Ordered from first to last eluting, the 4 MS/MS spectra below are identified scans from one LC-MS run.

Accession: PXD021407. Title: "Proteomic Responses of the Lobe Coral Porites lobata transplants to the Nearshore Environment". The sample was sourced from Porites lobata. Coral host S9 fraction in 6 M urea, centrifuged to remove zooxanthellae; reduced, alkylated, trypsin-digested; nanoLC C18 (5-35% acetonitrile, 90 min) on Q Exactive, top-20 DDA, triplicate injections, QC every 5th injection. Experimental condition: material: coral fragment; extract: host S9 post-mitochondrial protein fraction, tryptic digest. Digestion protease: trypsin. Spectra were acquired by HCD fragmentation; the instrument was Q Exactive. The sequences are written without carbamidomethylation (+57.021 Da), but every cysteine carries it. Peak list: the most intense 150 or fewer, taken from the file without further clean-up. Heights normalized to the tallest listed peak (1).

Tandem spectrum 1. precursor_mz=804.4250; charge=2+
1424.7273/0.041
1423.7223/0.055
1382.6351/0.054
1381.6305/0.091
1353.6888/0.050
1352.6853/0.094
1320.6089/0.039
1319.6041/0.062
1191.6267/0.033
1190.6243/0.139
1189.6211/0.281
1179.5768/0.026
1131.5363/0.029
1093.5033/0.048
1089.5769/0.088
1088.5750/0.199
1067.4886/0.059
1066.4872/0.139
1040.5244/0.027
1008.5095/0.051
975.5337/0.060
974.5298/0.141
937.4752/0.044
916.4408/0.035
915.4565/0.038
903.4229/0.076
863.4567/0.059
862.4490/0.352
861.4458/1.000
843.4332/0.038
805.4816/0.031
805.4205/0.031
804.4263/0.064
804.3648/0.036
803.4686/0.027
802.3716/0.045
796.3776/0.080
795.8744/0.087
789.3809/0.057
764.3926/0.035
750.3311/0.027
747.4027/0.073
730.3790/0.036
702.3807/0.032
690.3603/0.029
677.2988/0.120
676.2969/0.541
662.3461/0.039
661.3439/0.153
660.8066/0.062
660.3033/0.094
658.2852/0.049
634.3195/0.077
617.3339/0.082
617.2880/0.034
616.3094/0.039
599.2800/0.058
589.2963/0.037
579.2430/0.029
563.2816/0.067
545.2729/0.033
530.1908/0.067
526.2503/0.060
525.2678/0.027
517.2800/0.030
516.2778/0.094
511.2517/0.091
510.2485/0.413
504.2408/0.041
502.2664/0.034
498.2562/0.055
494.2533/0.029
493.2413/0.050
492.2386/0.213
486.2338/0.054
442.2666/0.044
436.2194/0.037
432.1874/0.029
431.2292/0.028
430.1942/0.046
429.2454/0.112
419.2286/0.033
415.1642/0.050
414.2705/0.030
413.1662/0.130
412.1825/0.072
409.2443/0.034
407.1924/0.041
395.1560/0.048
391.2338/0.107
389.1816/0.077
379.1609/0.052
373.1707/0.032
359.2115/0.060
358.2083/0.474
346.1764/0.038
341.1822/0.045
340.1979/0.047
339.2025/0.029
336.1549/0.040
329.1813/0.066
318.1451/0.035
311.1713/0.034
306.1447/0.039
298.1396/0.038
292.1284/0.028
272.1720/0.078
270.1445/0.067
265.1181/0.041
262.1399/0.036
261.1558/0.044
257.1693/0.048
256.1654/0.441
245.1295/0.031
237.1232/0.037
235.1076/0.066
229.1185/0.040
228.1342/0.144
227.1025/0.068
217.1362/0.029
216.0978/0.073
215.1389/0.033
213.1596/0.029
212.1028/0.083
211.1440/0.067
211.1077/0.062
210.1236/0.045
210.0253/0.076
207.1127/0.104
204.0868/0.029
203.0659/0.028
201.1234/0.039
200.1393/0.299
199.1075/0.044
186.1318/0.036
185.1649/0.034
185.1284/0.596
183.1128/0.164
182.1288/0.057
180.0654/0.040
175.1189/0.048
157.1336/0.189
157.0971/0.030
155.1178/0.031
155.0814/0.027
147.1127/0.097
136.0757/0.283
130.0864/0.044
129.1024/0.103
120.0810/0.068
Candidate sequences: {"IAAYTNLPFTSAPNK": "99%"}
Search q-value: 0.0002 | Taxon: Porites lobata
Assigned peaks:
* 120.0810 = imm F
* 129.1024 = y1-H2O
* 130.0864 = y1-NH3
* 136.0757 = imm Y
* 147.1127 = y1
* 157.1336 = a2
* 185.1284 = b2
* 186.1318 = b2 iso1
* 200.1393 = int(NL-CO)
* 207.1127 = int(AY-CO)
* 211.1440 = int(LP)
* 212.1028 = int(PN)
* 216.0978 = int(TN)
* 228.1342 = int(NL)
* 235.1076 = int(AY)
* 237.1232 = int(YT-CO)
* 245.1295 = int(PF)
* 256.1654 = b3
* 257.1693 = b3 iso1
* 261.1558 = y2
* 265.1181 = int(YT)
* 306.1447 = int(AAY)
* 311.1713 = int(TNL-H2O)
* 318.1451 = int(AYT-H2O)
* 329.1813 = int(TNL)
* 336.1549 = int(AYT)
* 340.1979 = y3-H2O
* 341.1822 = y3-NH3
* 346.1764 = int(PFT)
* 358.2083 = y3
* 359.2115 = y3 iso1
* 379.1609 = int(YTN)
* 391.2338 = a4
* 407.1924 = int(AAYT)
* 419.2286 = b4
* 429.2454 = y4
* 431.2292 = y8^2
* 502.2664 = b5-H2O
* 516.2778 = y5
* 517.2800 = y5 iso1
* 616.3094 = b6-H2O
* 617.2880 = b6-NH3
* 634.3195 = b6
* 730.3790 = b7-NH3
* 747.4027 = b7
* 764.3926 = y7
* 804.4263 = prec^2
* 843.4332 = y8-H2O
* 861.4458 = y8
* 862.4490 = y8 iso1
* 863.4567 = y8 iso2
* 974.5298 = y9
* 975.5337 = y9 iso1
* 1088.5750 = y10
* 1089.5769 = y10 iso1
* 1189.6211 = y11
* 1190.6243 = y11 iso1
* 1191.6267 = y11 iso2
* 1352.6853 = y12
* 1353.6888 = y12 iso1
* 1423.7223 = y13
* 1424.7273 = y13 iso1

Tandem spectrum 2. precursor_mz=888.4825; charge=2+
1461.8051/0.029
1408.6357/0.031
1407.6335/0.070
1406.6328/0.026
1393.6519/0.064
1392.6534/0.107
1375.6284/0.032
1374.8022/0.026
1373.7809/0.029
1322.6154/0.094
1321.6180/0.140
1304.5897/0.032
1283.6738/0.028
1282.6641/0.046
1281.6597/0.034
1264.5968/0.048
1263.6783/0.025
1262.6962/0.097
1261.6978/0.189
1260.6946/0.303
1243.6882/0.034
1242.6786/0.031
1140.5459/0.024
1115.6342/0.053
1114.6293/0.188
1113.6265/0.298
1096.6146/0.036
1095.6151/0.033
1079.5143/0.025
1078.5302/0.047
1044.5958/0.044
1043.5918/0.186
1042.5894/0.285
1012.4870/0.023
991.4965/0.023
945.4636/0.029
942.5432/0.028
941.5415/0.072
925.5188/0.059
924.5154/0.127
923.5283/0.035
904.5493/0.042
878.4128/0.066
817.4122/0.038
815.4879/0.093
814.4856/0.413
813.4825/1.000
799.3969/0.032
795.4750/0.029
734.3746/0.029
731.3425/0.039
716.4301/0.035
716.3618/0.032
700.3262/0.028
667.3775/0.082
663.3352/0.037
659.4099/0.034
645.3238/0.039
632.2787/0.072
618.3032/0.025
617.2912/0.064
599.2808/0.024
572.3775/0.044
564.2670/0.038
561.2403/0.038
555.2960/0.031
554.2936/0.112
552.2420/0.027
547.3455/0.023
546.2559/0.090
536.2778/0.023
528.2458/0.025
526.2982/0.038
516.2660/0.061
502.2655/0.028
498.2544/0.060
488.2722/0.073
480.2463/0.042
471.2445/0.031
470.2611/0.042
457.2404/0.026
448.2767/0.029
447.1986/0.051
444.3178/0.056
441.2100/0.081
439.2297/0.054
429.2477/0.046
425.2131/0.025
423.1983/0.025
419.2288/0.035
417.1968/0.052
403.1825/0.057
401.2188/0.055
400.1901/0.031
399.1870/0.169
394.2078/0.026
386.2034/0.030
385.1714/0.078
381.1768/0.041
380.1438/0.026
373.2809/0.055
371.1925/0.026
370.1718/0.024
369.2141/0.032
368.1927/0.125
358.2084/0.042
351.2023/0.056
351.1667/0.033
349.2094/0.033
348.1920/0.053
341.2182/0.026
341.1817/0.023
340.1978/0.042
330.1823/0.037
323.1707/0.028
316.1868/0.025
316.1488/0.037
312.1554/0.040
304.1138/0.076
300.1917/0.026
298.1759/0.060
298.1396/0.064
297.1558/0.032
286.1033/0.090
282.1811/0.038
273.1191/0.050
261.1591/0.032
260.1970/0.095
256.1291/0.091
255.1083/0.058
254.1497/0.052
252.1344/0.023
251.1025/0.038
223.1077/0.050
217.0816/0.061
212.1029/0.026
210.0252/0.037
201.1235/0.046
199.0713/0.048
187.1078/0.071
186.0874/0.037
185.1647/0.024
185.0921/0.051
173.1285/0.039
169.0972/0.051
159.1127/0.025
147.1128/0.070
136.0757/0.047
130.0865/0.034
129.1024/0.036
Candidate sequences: {"VSESLFATQPGSGAAILK": "99%"}
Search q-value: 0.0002 | Taxon: Porites lobata
Assigned peaks:
* 129.1024 = y1-H2O
* 130.0865 = y1-NH3
* 147.1128 = y1
* 159.1127 = a2
* 169.0972 = b2-H2O
* 173.1285 = int(SL-CO)
* 187.1078 = b2
* 199.0713 = int(SE-H2O)
* 201.1235 = int(SL)
* 217.0816 = int(SE)
* 260.1970 = y2
* 261.1591 = int(LF)
* 273.1191 = int(GSGA)
* 286.1033 = int(SES-H2O)
* 298.1396 = b3-H2O
* 304.1138 = int(SES)
* 316.1488 = b3
* 330.1823 = int(SLF-H2O)
* 348.1920 = int(SLF)
* 370.1718 = int(QPGS)
* 373.2809 = y3
* 385.1714 = b4-H2O
* 403.1825 = b4
* 417.1968 = int(SESL)
* 419.2288 = int(SLFA)
* 441.2100 = int(PGSGAA)
* 444.3178 = y4
* 488.2722 = a5
* 498.2544 = b5-H2O
* 516.2660 = b5
* 572.3775 = y6
* 645.3238 = b6-H2O
* 659.4099 = y7
* 663.3352 = b6
* 716.3618 = b7-H2O
* 716.4301 = y8
* 734.3746 = b7
* 795.4750 = y9-H2O
* 813.4825 = y9
* 814.4856 = y9 iso1
* 815.4879 = y9 iso2
* 817.4122 = b8-H2O
* 923.5283 = y10-H2O
* 924.5154 = y10-NH3
* 925.5188 = y10-NH3 iso1
* 941.5415 = y10
* 942.5432 = y10 iso1
* 945.4636 = b9-H2O
* 1042.5894 = y11
* 1043.5918 = y11 iso1
* 1044.5958 = y11 iso2
* 1095.6151 = y12-H2O
* 1096.6146 = y12-H2O iso1
* 1113.6265 = y12
* 1114.6293 = y12 iso1
* 1115.6342 = y12 iso2
* 1242.6786 = y13-H2O
* 1243.6882 = y13-H2O iso1
* 1260.6946 = y13
* 1261.6978 = y13 iso1
* 1262.6962 = y13 iso2
* 1373.7809 = y14

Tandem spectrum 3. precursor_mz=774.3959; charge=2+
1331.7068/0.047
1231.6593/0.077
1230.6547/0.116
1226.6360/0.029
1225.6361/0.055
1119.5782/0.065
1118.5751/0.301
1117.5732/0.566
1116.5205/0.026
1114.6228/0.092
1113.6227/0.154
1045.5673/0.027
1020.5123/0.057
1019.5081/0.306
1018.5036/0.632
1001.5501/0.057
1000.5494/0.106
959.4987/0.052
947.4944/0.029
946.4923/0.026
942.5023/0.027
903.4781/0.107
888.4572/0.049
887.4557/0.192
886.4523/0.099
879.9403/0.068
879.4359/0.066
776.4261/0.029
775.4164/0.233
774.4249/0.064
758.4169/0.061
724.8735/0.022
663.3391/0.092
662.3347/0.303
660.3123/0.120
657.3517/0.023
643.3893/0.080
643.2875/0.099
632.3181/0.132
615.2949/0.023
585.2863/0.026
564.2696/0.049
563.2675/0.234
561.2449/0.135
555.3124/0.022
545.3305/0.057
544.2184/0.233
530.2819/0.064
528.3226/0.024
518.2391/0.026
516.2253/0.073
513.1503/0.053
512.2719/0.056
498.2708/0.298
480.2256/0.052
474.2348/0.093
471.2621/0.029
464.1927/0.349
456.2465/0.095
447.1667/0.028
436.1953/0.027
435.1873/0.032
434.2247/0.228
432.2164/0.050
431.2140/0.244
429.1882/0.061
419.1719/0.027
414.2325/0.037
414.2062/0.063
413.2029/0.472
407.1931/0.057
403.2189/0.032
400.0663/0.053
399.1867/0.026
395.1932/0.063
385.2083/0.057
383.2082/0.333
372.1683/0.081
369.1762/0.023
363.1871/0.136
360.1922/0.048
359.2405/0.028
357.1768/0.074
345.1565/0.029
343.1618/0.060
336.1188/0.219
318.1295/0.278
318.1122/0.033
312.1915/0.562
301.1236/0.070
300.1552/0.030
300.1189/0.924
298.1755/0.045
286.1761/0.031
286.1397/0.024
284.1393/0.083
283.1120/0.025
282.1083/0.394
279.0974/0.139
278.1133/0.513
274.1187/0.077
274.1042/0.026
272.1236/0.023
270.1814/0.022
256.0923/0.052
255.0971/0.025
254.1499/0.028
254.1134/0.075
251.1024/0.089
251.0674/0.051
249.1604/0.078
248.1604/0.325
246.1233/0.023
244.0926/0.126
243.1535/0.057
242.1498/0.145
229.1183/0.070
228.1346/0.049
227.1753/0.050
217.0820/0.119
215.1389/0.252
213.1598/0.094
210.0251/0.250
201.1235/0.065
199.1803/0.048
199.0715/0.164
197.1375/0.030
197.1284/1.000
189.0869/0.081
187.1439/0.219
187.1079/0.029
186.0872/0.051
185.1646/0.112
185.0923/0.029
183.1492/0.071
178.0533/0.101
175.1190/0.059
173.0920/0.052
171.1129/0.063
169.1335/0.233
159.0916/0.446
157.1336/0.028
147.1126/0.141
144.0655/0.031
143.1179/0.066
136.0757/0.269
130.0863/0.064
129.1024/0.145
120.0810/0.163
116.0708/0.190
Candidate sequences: {"DTTLVDQIVEADTK": "99%"}
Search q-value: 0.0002 | Taxon: Porites lobata
Assigned peaks:
* 129.1024 = y1-H2O
* 130.0863 = y1-NH3
* 147.1126 = y1
* 189.0869 = a2
* 199.0715 = b2-H2O
* 217.0820 = b2
* 248.1604 = y2
* 300.1189 = b3-H2O
* 300.1552 = int(VEA)
* 301.1236 = b3-H2O iso1
* 318.1295 = b3
* 343.1618 = int(VDQ)
* 357.1768 = int(DQI)
* 363.1871 = y3
* 403.2189 = a4
* 413.2029 = b4-H2O
* 414.2062 = b4-H2O iso1
* 431.2140 = b4
* 432.2164 = b4 iso1
* 434.2247 = y4
* 456.2465 = int(LVDQ)
* 512.2719 = b5-H2O
* 530.2819 = b5
* 563.2675 = y5
* 564.2696 = y5 iso1
* 657.3517 = y12-H2O^2
* 662.3347 = y6
* 663.3391 = y6 iso1
* 886.4523 = b8
* 903.4781 = y8
* 1018.5036 = y9
* 1019.5081 = y9 iso1
* 1020.5123 = y9 iso2
* 1117.5732 = y10
* 1118.5751 = y10 iso1
* 1119.5782 = y10 iso2
* 1230.6547 = y11
* 1231.6593 = y11 iso1
* 1331.7068 = y12

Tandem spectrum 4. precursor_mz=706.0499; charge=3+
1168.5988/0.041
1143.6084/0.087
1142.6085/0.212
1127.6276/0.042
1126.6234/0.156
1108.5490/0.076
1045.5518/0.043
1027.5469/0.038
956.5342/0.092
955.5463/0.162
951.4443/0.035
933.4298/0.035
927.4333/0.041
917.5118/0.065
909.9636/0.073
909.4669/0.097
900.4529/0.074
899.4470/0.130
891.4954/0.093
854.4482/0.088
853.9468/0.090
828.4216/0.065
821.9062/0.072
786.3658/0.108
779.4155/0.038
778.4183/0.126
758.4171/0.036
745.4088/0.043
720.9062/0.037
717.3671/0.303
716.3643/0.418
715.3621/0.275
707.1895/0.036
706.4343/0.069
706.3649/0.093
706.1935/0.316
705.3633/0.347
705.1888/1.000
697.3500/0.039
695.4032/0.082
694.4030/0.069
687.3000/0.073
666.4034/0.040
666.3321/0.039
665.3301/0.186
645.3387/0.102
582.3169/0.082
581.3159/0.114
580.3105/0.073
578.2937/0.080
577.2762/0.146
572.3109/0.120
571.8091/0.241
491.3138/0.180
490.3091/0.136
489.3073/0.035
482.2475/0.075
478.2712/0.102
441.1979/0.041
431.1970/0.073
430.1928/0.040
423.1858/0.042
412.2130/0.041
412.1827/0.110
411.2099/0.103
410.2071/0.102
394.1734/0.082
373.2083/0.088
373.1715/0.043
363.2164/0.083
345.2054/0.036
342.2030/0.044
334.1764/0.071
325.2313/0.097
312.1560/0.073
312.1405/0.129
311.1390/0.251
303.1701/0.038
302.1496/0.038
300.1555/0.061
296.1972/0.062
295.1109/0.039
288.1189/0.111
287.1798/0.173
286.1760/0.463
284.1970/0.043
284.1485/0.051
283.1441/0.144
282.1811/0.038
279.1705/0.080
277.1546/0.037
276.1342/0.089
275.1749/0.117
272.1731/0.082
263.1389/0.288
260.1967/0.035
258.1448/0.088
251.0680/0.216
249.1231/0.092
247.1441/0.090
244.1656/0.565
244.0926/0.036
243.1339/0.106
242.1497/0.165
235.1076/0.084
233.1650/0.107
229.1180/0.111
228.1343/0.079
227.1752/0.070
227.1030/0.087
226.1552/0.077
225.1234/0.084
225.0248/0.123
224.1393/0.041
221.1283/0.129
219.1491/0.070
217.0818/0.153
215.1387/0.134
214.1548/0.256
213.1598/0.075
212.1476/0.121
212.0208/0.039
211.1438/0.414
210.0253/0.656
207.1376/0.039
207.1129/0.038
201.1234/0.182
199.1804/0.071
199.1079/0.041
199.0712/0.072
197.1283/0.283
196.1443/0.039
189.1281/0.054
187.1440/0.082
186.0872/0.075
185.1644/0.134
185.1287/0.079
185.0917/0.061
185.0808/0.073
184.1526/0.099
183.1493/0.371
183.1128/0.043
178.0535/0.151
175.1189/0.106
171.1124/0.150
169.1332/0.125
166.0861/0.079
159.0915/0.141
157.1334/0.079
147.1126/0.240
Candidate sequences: {"QISEAFGIKPPFETDVIPK": "90%"}
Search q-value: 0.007 | Taxon: Porites lobata
Assigned peaks:
* 147.1126 = y1
* 214.1548 = a2
* 224.1393 = b2-H2O
* 225.1234 = b2-NH3
* 226.1552 = y2-H2O
* 242.1497 = b2
* 244.1656 = y2
* 286.1760 = y5^2
* 312.1560 = b3-NH3
* 441.1979 = b4-NH3
* 571.8091 = y10^2
* 572.3109 = y10^2 iso1
* 720.9062 = y13^2
* 821.9062 = b15-H2O^2
* 828.4216 = b8-H2O
* 1027.5469 = y9-H2O
* 1045.5518 = y9
* 1142.6085 = y10
* 1143.6084 = y10 iso1